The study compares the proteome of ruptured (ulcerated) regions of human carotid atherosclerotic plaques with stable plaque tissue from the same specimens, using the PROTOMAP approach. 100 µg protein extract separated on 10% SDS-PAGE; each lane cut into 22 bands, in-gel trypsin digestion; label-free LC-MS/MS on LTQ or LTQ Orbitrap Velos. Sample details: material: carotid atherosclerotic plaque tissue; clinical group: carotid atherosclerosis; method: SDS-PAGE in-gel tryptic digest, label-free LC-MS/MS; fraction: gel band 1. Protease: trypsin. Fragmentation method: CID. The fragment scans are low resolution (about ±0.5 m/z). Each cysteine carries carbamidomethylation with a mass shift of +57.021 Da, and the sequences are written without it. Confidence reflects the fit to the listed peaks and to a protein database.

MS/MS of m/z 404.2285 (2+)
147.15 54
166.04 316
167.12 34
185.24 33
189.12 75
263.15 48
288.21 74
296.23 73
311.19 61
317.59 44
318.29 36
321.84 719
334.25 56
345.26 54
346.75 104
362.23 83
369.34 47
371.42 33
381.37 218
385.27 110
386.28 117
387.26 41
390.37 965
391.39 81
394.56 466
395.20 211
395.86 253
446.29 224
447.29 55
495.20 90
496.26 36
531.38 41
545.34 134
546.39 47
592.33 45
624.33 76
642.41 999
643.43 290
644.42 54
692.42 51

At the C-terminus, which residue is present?
Arginine [R].

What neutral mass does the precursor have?
Subtract 1.00728 from the m/z and multiply the result by 2: 806.442 Da.

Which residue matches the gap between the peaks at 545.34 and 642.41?
Spacing 97.07 -> proline (P), residue mass 97.05.

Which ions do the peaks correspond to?
b1 at 166.04 | b2 at 263.15 | y6²⁺ at 321.84 | a3 at 334.25 | y3 at 345.26 | b3 at 362.23 | prec-H2O²⁺ at 395.20 | y4 at 446.29 | y4 M+1 at 447.29 | y5 at 545.34 | y5 M+1 at 546.39 | y6-H2O at 624.33 | y6 at 642.41 | y6 M+1 at 643.43

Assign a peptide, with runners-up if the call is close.
(+27.99)-HPVTVAR (strong, 90%)

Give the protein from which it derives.
Versican core protein (VCAN, P13611), residues 306 to 312.

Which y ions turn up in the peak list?
y3, y4, y5 and y6.

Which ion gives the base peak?
The peak at m/z 642.41 is y6: the last 6 residues (PVTVAR), charge 1+.